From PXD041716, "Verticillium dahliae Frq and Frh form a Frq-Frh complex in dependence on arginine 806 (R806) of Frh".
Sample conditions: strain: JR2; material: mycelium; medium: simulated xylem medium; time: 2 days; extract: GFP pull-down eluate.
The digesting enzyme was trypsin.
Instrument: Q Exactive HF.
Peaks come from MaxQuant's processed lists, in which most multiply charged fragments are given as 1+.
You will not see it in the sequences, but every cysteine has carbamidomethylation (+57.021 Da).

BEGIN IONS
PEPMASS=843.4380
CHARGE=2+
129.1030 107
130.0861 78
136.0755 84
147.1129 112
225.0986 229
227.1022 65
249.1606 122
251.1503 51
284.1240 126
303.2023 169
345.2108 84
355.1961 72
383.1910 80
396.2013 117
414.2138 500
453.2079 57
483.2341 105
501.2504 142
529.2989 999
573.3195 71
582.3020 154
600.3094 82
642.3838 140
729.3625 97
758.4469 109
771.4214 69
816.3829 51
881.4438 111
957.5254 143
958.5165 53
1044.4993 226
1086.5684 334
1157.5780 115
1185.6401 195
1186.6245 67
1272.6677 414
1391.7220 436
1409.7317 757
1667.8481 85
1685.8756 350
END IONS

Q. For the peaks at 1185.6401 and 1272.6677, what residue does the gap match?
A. gap=87.0276; residue=serine (S); residue mass=87.0320

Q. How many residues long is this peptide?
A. The peptide has 15 residues.

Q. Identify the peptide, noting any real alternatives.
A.
* YIHSVESVEIPEGVK (prob. 99%)

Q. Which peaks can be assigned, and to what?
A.
mz,ion
529.2989,y(5)
1409.7317,y(13)
414.2138,b(3)
1391.7220,y(13)-H2O
1272.6677,y(12)
1685.8756,prec
1086.5684,y(10)
225.0986,int HS
1044.4993,b(9)
1185.6401,y(11)
303.2023,y(3)
582.3020,b(5)-H2O
957.5254,y(9)
501.2504,b(4)
642.3838,y(6)
284.1240,int PEG
249.1606,a(2)
396.2013,b(3)-H2O
1157.5780,b(10)
147.1129,y(1)
129.1030,y(1)-H2O
483.2341,b(4)-H2O
729.3625,b(6)
136.0755,imm. Y
600.3094,b(5)
383.1910,int PEGV
130.0861,y(1)-NH3
771.4214,y(7)
227.1022,int PE
453.2079,int HSVE
251.1503,int IH
816.3829,b(7)

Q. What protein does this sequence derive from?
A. Large ribosomal subunit protein uL6 alpha-beta domain-containing protein (BJF96_g2285, A0A2J8ETP8), residues 3 to 17.

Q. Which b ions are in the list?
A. b3, b4, b5, b6, b7, b9 and b10.